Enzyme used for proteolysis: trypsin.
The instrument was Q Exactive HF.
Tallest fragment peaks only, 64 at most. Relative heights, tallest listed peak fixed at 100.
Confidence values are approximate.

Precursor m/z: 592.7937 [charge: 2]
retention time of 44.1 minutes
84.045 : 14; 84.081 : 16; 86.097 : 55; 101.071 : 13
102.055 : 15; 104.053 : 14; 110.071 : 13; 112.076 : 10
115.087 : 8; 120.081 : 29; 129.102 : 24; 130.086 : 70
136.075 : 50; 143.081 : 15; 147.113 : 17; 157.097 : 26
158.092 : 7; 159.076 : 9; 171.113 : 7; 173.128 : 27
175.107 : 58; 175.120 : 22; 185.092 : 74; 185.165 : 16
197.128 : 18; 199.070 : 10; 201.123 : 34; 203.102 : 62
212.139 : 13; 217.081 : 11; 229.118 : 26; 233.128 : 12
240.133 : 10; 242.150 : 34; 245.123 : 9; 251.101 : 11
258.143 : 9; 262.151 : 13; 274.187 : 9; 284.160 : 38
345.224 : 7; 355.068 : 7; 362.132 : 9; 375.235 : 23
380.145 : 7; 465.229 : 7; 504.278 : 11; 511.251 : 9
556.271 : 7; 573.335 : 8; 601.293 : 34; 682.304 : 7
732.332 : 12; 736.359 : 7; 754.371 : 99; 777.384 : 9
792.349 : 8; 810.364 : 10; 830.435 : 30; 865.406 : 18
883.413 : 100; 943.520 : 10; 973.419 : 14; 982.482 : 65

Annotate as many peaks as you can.
175.120: y1 +R, 262.151: y2 +S, 375.235: y3 +I, 504.278: y4 +E, 754.371: y6 +YS, 883.413: y7 +E, 982.482: y8 +V, 203.102: b2 +TT, 158.092: y1-NH3, 245.123: y2-NH3, 736.359: y6-H2O, 865.406: y7-H2O, 185.092: b2-H2O, 284.160: b3-H2O, 792.349: b7-H2O, 175.107: a2, 173.128: internal TV-CO, 199.070: internal SE-H2O, 201.123: internal TV, 217.081: internal SE, 229.118: internal VE, 251.101: internal YS, 362.132: internal EYS-H2O, 380.145: internal EYS, 84.045: Imm-E-H2O, 86.097: Imm-L/I, 102.055: Imm-E, 136.075: Imm-Y

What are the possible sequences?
{"TTVEYSEISR": "99%"}

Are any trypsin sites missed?
Zero.